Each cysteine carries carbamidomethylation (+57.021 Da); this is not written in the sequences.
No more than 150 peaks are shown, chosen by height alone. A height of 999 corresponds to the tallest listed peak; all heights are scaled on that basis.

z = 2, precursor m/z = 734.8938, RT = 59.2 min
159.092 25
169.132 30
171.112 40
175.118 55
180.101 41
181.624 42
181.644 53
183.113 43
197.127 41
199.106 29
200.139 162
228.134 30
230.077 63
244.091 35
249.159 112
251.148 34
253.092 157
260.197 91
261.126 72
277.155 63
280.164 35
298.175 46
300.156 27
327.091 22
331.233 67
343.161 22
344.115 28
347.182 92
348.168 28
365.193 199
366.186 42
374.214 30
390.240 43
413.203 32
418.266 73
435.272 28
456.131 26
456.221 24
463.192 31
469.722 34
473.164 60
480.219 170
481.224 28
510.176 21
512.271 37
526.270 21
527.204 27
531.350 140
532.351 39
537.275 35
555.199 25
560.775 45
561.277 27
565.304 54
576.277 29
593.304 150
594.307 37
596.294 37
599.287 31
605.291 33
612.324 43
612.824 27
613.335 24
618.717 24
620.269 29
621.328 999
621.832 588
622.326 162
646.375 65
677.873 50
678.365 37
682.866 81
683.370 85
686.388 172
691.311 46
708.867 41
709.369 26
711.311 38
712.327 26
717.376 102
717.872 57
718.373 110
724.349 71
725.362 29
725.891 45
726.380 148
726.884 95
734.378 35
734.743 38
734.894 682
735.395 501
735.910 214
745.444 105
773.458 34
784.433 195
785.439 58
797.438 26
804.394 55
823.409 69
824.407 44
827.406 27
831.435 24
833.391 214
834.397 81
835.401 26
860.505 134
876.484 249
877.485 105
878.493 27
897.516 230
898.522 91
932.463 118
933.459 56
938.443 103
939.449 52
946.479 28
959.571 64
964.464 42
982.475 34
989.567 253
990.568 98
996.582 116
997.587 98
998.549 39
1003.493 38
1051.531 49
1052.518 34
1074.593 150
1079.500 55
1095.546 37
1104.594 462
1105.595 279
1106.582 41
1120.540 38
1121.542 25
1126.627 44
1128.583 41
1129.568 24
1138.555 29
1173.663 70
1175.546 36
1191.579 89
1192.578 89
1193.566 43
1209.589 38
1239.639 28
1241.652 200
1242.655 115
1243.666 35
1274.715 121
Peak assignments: 621.328 (y11²⁺), 734.894 (p²⁺), 621.832 (y11²⁺ M+1), 735.395 (p²⁺ M+1), 1104.594 (y10), 1105.595 (y10 M+1), 989.567 (y9), 876.484 (y8), 1241.652 (y11), 365.193 (b3), 480.219 (b4), 200.139 (a2), 253.092 (internal HD), 593.304 (b5), 726.380 (p-NH3²⁺), 531.350 (y5), 1242.655 (y11 M+1), 745.444 (y7), 877.485 (y8 M+1), 938.443 (b8), 990.568 (y9 M+1), 726.884 (p-NH3²⁺ M+1), 347.182 (b3-H2O), 260.197 (y2), 1192.578 (b11-H2O M+1), 1191.579 (b11-H2O), 418.266 (y4), 724.349 (b6), 823.409 (b7), 331.233 (y3), 646.375 (y6), 565.304 (a5), 939.449 (b8 M+1), 677.873 (y12²⁺), 1051.531 (b9), 560.775 (b10-H2O²⁺), 725.891 (p-H2O²⁺), 824.407 (b7 M+1), 612.324 (y11-H2O²⁺), 532.351 (y5 M+1), 1209.589 (b11), 1120.540 (b10-H2O), 596.294 (b11-H2O²⁺), 594.307 (b5 M+1), 1243.666 (y11 M+2), 251.148 (internal LH), 469.722 (b8²⁺), 463.192 (b4-NH3), 228.134 (b2), 1138.555 (b10), 576.277 (b5-NH3), 481.224 (b4 M+1), 348.168 (b3-NH3), 878.493 (y8 M+2), 612.824 (y11-H2O²⁺ M+1), 561.277 (b10-H2O²⁺ M+1), 1121.542 (b10-H2O M+1)
Top candidate: NLHDIMVDLSALK
Conf.: 0.99
Formula: C64H109N17O20S | Intensity explained: 59% | Protein match: Ribosome biogenesis protein RPF2 (RPF2, P36160) | Taxon: Saccharomyces cerevisiae | Observed mass: 1467.773 Da | Residues whose order the peaks leave open: L12-K13
Apparently also in the isolation window: DNNEVIYSVFIR [z=2] - 175.118 (y1), 230.077 (b2), 435.272 (y3), 473.164 (b4), 784.433 (y6), 897.516 (y7), 996.582 (y8)

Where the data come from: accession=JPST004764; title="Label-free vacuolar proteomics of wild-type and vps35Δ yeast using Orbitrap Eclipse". In terms of species, the sample is from Saccharomyces cerevisiae. Recorded for this sample: strain: BY4741; material: isolated vacuoles; genotype: vps35 deletion; time: stationary phase. The proteins were cleaved with trypsin. Fragmentation: HCD; instrument: Orbitrap Eclipse.